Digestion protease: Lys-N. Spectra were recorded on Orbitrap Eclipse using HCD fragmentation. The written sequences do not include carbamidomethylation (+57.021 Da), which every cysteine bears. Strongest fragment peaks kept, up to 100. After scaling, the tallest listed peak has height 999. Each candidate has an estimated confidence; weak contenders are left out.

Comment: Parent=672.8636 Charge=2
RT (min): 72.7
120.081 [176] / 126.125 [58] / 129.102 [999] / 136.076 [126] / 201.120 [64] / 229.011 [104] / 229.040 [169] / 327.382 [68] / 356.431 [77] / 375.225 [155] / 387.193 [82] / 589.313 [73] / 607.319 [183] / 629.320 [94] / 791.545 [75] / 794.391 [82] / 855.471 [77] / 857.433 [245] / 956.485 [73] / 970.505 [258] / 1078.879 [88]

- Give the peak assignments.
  {"970.505": "b8", "857.433": "b7", "607.319": "b10++", "375.225": "y3", "629.320": "b5", "387.193": "b3"}

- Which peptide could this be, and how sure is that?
  KEELEEVIKDI
Probability correct: 99%
Runners-up: -

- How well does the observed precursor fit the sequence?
  Taking 672.8665 as the calculated m/z, the error equals -4.3 ppm.

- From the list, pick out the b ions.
  b3, b5, b7, b8 and b10.

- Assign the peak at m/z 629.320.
  Ion b5 is the peak at m/z 629.320: the first 5 residues (KEELE), charge 1+.

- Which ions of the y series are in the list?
  y3.